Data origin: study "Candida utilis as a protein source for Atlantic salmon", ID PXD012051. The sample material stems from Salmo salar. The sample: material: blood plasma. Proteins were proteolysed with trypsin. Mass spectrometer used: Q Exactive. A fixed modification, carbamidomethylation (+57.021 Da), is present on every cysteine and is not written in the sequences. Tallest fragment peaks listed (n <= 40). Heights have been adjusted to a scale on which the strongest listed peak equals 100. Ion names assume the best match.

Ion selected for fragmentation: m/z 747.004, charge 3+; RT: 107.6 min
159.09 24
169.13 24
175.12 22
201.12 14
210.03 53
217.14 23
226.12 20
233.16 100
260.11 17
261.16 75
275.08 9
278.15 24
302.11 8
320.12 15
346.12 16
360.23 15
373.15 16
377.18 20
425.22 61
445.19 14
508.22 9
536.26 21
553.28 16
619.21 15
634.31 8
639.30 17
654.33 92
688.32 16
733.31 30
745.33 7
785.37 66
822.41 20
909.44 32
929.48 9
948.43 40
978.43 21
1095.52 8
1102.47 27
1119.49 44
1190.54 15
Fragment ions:
- a2+, 233.16
- internal VC, 260.11
- b2+, 261.16
- internal CN, 275.08
- y2+, 278.15
- internal CNA, 346.12
- b3+, 360.23
- internal TQF, 377.18
- y3+, 425.22
- internal VCNA, 445.19
- internal MTQF, 508.22
- y4-NH3+, 536.26
- y4+, 553.28
- b5+, 634.31
- y5+, 654.33
- b6-NH3+, 688.32
- b7-NH3+, 745.33
- y6+, 785.37
- y7+, 948.43
- b9+, 978.43
- y9-NH3+, 1102.47
- y9+, 1119.49
- y10+, 1190.54
Best hit: FIVCNAGTDAAGNYMTQFMK
Estimated probability: 99%
Not ruled out: none found
Share of listed intensity explained: 68% | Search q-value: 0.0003 | Measured neutral mass: 2237.990 Da | Order taken from the database: F1-I2, C4-N5, A6-D9, G12-N13, M19-K20